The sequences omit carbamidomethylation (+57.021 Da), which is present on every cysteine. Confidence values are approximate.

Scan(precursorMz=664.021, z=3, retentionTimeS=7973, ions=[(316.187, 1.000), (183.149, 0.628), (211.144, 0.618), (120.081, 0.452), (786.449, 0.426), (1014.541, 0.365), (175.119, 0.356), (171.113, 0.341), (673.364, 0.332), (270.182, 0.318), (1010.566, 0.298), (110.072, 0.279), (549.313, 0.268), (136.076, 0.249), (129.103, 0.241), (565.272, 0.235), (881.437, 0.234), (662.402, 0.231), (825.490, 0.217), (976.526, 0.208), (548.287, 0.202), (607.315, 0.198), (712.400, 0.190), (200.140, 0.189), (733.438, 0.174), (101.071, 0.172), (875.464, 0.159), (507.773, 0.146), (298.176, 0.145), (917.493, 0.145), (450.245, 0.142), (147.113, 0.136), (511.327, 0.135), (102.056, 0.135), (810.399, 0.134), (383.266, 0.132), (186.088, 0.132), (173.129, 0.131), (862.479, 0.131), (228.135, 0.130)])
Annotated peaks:
y1	175.119
y6	673.364
y7	786.449
y8	917.493
y9	1014.541
y9²⁺	507.773
b5	549.313
b6	662.402
b7	733.438
b8	862.479
b9	976.526
y8-H2O²⁺	450.245
Q immonium	101.071
E immonium	102.056
H immonium	110.072
Top hit: HLVQALAENPMINGEVVR
Confidence in the match: 0.99
Next best: none close
Chemical formula: C86H144N26O26S; Matched intensity: 34%; Bonds covered: 9 of 17; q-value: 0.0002; Protein match: 3-hydroxyacyl-CoA dehydrogenase type-2 (HSD17B10, A0A8V0X2T8); Location: 395-412; Protein's organism: Gallus gallus; Observed mass: 1989.041 Da; Residues whose order the peaks leave open: H1-A5, N13-V17

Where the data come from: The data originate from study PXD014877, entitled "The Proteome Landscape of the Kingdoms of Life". Sample details: organism: Gallus gallus; fraction: high-pH fraction 7. The proteins had been digested by trypsin. Measured on Q Exactive (HCD).